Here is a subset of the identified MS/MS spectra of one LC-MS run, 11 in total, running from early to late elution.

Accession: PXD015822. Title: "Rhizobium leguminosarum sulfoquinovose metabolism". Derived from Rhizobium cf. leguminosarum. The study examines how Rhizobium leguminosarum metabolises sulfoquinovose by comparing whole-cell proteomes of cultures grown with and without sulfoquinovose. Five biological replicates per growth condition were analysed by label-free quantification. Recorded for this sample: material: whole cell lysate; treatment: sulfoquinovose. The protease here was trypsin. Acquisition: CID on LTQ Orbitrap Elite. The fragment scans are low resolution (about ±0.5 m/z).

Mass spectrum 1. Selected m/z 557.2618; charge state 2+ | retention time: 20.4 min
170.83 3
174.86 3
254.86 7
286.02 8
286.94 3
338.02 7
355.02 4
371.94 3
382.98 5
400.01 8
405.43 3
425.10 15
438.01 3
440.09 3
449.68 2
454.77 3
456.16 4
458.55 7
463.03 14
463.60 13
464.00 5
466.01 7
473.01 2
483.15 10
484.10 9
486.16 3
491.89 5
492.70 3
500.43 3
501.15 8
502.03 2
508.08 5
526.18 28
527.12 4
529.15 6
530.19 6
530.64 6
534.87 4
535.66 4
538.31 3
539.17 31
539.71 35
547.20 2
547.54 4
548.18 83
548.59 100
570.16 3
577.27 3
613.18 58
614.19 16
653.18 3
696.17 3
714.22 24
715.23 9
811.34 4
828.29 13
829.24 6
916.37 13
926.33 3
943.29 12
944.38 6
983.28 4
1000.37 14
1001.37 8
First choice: LGDNTSTSYR [0.99]
Mass error: -0.7 ppm
Intensity explained: 57%
Precursor neutral mass: 1112.509 Da
Marked peaks: y2 338.02 | y3 425.10 | y4 526.18 | y5 613.18 | y6 714.22 | y7 828.29 | y8 943.29 | y9 1000.37 | b3 286.02 | b4 400.01 | b5 501.15 | y4-H2O 508.08 | y6-H2O 696.17 | y7-NH3 811.34 | y8-NH3 926.33 | y8-H2O(2+) 463.03 | y9-NH3 983.28 | b4-NH3 382.98 | b5-H2O 483.15 | b6-H2O 570.16 | precursor-H2O(2+) 548.59 | b5 13C 502.03 | y4 13C 527.12 | y5 13C 614.19 | y6 13C 715.23 | y7 13C 829.24 | y8 13C 944.38 | y9 13C 1001.37

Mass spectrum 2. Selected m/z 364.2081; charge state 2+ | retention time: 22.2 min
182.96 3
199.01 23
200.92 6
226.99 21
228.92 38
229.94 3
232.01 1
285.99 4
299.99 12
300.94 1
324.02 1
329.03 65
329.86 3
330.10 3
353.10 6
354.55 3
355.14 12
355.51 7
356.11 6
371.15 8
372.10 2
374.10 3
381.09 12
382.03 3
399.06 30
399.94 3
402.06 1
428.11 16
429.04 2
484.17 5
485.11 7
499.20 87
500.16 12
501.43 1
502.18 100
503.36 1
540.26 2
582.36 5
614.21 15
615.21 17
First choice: IDAVPGR [0.99]
Mass error: -1.1 ppm
Intensity explained: 57%
Precursor neutral mass: 726.402 Da
Marked peaks: y2 232.01 | y3 329.03 | y4 428.11 | y5 499.20 | y6 614.21 | b2 228.92 | b3 299.99 | b4 399.06 | b4-H2O 381.09 | a2 200.92 | precursor-H2O(2+) 355.14 | b4-H2O 13C 382.03 | b4 13C 399.94 | y4 13C 429.04 | y5 13C 500.16

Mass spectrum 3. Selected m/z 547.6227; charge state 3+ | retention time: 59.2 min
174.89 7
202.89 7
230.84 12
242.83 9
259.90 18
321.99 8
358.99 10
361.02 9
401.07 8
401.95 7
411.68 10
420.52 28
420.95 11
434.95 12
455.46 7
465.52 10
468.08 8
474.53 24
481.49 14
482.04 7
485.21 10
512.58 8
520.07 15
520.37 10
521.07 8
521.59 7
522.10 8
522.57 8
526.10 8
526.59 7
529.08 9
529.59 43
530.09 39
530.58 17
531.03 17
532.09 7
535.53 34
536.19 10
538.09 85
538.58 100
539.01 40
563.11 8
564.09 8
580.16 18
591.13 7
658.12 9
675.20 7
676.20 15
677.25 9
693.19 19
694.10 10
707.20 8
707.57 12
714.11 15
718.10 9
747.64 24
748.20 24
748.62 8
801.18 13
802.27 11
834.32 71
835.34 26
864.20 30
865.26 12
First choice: HVTLEIM[Oxidation]ETEPVVK [0.90]
Mass error: -1.7 ppm
Intensity explained: 20%
Precursor neutral mass: 1639.846 Da
Marked peaks: y7 801.18 | y7(2+) 401.07 | y8(2+) 474.53 | b5 580.16 | b6 693.19 | b7(2+) 420.52 | b8(2+) 485.21 | b9(2+) 535.53 | b13(2+) 748.20 | b6-H2O 675.20 | b7-H2O(2+) 411.68 | b9-H2O(2+) 526.59 | b10-H2O(2+) 591.13 | b6 13C 694.10

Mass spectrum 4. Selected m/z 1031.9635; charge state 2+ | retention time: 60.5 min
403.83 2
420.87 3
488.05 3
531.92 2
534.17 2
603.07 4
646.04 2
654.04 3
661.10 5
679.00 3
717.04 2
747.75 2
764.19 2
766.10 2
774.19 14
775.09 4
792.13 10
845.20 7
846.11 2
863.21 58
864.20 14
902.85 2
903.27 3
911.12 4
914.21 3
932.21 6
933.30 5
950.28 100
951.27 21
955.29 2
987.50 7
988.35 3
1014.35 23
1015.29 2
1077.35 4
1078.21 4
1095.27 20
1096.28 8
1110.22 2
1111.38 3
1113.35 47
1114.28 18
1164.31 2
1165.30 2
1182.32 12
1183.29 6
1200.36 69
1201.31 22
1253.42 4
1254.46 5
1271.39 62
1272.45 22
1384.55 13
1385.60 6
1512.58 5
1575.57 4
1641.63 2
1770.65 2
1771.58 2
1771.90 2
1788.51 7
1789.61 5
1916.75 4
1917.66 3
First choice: EEYEQIASYSPYDNVGAK [0.99]
Mass error: -2.1 ppm
Intensity explained: 76%
Precursor neutral mass: 2061.912 Da
Marked peaks: y5 488.05 | y6 603.07 | y7 766.10 | y10 1113.35 | y11 1200.36 | y12 1271.39 | y13 1384.55 | y14 1512.58 | y15 1641.63 | y16(2+) 902.85 | b5 679.00 | b6 792.13 | b13 1575.57 | b15 1788.51 | y12-H2O 1253.42 | y12-NH3 1254.46 | y14-H2O(2+) 747.75 | b5-H2O 661.10 | b6-H2O 774.19 | b9-H2O 1095.27 | b10-H2O 1182.32 | b15-H2O 1770.65 | a6 764.19 | b7 or y8 863.21 | y9 or b8 950.28 | y10 13C 1114.28 | y11 13C 1201.31 | y12 13C 1272.45 | y13 13C 1385.60 | b15 13C 1789.61

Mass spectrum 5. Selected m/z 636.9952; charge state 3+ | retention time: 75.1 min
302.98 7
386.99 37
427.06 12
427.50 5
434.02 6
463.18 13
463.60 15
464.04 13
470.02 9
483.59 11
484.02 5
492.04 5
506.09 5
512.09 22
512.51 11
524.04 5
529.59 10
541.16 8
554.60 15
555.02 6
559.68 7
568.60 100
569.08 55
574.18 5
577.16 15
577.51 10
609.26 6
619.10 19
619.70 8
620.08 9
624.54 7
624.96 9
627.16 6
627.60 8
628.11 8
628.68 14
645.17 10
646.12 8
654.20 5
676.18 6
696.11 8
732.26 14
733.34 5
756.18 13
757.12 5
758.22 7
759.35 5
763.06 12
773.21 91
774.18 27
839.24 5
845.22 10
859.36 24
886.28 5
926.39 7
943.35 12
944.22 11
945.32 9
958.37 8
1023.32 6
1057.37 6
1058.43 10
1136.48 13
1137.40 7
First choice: MERPELPIGLPGDIEDK [0.90]
Mass error: -1.3 ppm
Intensity explained: 49%
Precursor neutral mass: 1907.964 Da
Marked peaks: y5 619.10 | y6 676.18 | y7 773.21 | y7(2+) 386.99 | y8 886.28 | y9 943.35 | y11(2+) 577.16 | b7(2+) 427.06 | b8(2+) 483.59 | b9 1023.32 | b9(2+) 512.09 | b10 1136.48 | b10(2+) 568.60 | y9-H2O(2+) 463.18 | b10-H2O(2+) 559.68 | b6 or y7-NH3 756.18 | y7 13C 774.18 | b10 13C 1137.40

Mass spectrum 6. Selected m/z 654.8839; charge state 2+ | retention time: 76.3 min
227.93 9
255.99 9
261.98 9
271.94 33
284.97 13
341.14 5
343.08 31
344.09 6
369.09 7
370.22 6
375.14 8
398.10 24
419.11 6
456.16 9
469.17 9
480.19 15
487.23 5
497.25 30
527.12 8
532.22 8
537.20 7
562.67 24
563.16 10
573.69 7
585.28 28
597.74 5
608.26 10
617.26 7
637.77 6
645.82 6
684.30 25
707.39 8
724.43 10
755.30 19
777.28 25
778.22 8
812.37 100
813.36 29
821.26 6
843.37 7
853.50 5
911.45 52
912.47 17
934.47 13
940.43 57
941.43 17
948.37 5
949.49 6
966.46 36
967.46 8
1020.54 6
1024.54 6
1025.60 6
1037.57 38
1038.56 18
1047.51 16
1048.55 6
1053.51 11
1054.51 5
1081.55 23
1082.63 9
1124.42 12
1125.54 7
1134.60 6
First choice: NLGLVGAVELAPR [0.99]
Mass error: -2.2 ppm
Intensity explained: 68%
Precursor neutral mass: 1307.753 Da
Marked peaks: y2 271.94 | y3 343.08 | y4 456.16 | y5 585.28 | y6 684.30 | y7 755.30 | y8 812.37 | y9 911.45 | y10 1024.54 | y11 1081.55 | y12(2+) 597.74 | b2 227.93 | b3 284.97 | b4 398.10 | b5 497.25 | b8 724.43 | b9 853.50 | b10 966.46 | b11 1037.57 | b12 1134.60 | y7-H2O(2+) 369.09 | y11-H2O(2+) 532.22 | b5-NH3 480.19 | b6-NH3 537.20 | b7-NH3 608.26 | b8-NH3 707.39 | b10-H2O 948.37 | b10-NH3 949.49 | b11-NH3 1020.54 | a5 469.17 | precursor-H2O(2+) 645.82 | y8 13C 813.36 | y9 13C 912.47 | b10 13C 967.46 | b11 13C 1038.56 | y11 13C 1082.63

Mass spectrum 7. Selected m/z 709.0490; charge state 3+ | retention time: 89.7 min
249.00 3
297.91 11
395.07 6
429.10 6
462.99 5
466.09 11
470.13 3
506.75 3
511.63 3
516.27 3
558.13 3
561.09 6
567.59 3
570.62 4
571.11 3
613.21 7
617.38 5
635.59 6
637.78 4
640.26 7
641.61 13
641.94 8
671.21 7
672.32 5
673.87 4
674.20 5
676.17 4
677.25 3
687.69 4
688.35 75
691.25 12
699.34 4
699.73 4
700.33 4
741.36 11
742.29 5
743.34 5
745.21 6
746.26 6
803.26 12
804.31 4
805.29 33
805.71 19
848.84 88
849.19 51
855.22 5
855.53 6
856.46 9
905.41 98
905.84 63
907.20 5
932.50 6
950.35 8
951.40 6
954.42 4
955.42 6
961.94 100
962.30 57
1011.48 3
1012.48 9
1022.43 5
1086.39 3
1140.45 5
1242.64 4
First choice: TTIISPGAVSTELLEHISEK [0.90]
Mass error: -2.9 ppm
Intensity explained: 42%
Precursor neutral mass: 2124.125 Da
Marked peaks: y7 855.53 | y15(2+) 805.29 | y16(2+) 848.84 | y17(2+) 905.41 | y18(2+) 961.94 | y18(3+) 641.61 | y19(2+) 1012.48 | b4 429.10 | b5 516.27 | b8 741.36 | y8-H2O 950.35

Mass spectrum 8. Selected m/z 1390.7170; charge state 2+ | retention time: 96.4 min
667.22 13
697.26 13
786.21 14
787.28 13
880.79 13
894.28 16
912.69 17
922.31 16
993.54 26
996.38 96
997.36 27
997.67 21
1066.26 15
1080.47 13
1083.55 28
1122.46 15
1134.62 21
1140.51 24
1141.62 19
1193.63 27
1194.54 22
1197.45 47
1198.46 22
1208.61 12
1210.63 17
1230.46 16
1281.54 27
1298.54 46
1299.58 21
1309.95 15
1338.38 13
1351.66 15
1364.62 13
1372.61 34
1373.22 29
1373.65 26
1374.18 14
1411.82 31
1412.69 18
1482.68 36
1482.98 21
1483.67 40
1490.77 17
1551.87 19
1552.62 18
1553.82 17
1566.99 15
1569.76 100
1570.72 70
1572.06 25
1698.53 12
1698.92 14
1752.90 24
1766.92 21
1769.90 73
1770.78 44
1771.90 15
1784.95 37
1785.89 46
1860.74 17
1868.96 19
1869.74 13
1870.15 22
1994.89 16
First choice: AAEAAAIVNTVSISALTGGSPGSSIYSASK [0.90]
Mass error: -1.6 ppm
Intensity explained: 61%
Precursor neutral mass: 2779.419 Da
Marked peaks: y10 996.38 | y11 1083.55 | y12 1140.51 | y13 1197.45 | y14 1298.54 | y15 1411.82 | y16 1482.68 | y17 1569.76 | y19 1769.90 | y20 1868.96 | b8 697.26 | b20 1784.95 | y12-H2O 1122.46 | y19-NH3 1752.90 | b10-H2O 894.28 | b11-H2O 993.54 | b12-H2O 1080.47 | b13-H2O 1193.63 | b15-H2O 1351.66 | b20-H2O 1766.92 | b14-NH3 or y14-NH3 1281.54 | y10 13C 997.36 | y12 13C 1141.62 | y13 13C 1198.46 | y14 13C 1299.58 | y15 13C 1412.69 | y17 13C 1570.72 | y19 13C 1770.78 | b20 13C 1785.89

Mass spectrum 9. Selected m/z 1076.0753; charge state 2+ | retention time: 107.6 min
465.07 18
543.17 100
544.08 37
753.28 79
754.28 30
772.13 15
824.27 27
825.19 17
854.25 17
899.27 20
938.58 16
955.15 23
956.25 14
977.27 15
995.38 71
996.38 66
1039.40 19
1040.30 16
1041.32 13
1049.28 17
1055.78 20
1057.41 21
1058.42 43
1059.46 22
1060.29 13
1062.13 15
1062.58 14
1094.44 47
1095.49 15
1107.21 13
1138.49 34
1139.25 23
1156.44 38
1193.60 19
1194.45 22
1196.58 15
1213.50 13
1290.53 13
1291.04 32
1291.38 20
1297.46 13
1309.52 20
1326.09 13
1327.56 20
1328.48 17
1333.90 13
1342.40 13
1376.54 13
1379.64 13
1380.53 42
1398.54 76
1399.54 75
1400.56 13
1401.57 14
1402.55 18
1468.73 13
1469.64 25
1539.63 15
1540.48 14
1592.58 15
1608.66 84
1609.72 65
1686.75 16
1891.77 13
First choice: TISLEEVADVVGNAPLPGEIK [0.99]
Mass error: -5.1 ppm
Intensity explained: 55%
Precursor neutral mass: 2150.136 Da
Marked peaks: y5 543.17 | y7 753.28 | y8 824.27 | y10 995.38 | y11 1094.44 | y12 1193.60 | y14 1379.64 | b7 772.13 | b10 1057.41 | b11 1156.44 | b12 1213.50 | b13 1327.56 | b14 1398.54 | b16 1608.66 | b19 1891.77 | y13-H2O 1290.53 | b10-H2O 1039.40 | b11-H2O 1138.49 | b13-H2O 1309.52 | b14-H2O 1380.53 | y11 13C 1095.49 | b13 13C 1328.48 | b14 13C 1399.54 | b16 13C 1609.72

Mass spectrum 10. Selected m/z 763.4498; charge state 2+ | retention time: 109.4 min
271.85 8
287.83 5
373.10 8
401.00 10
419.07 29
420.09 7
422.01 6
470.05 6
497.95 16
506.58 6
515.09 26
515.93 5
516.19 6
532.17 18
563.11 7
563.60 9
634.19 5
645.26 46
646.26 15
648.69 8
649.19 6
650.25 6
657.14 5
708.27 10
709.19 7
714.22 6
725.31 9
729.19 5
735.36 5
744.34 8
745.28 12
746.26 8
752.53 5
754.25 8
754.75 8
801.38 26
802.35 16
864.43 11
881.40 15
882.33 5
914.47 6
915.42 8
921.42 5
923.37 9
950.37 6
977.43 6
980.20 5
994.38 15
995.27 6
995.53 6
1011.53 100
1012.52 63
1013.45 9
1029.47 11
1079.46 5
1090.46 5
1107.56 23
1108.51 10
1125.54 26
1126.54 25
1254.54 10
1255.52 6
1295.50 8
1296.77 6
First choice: VMGLNPIGVLIFPR [0.99]
Mass error: +0.0 ppm
Intensity explained: 66%
Precursor neutral mass: 1524.885 Da
Marked peaks: y3 419.07 | y4 532.17 | y5 645.26 | y6 744.34 | y7 801.38 | y8 914.47 | y9 1011.53 | y10 1125.54 | y12 1295.50 | b5 515.09 | b7 725.31 | b9 881.40 | b10 994.38 | b11 1107.56 | b12 1254.54 | b7-NH3 708.27 | b9-NH3 864.43 | b10-NH3 977.43 | b11-NH3 1090.46 | a4 373.10 | y3 13C 420.09 | b5 13C 515.93 | y5 13C 646.26 | y7 13C 802.35 | b9 13C 882.33 | b10 13C 995.27 | y9 13C 1012.52 | b12 13C 1255.52

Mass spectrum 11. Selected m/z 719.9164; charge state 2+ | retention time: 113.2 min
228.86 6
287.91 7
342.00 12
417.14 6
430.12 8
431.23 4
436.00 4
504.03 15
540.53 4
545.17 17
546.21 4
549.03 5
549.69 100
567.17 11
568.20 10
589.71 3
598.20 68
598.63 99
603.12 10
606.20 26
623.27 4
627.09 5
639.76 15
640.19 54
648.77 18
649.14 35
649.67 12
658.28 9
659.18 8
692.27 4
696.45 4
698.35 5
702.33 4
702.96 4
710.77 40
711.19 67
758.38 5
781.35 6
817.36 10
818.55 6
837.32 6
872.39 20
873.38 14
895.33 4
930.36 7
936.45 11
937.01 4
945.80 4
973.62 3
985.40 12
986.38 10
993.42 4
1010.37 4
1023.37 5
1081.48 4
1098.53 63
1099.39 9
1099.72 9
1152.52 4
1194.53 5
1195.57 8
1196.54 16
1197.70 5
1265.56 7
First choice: AATPLIDVLDALAR [0.95]
Mass error: -0.6 ppm
Intensity explained: 53%
Precursor neutral mass: 1437.818 Da
Marked peaks: y4 430.12 | y5 545.17 | y6 658.28 | y8 872.39 | y9 985.40 | y10 1098.53 | y10(2+) 549.69 | y11 1195.57 | y11(2+) 598.63 | y12(2+) 649.14 | b6 567.17 | b8 781.35 | y3-NH3 342.00 | y10-NH3 1081.48 | y12-H2O(2+) 639.76 | precursor-H2O(2+) 711.19 | y5 13C 546.21 | y8 13C 873.38 | y10 13C 1099.39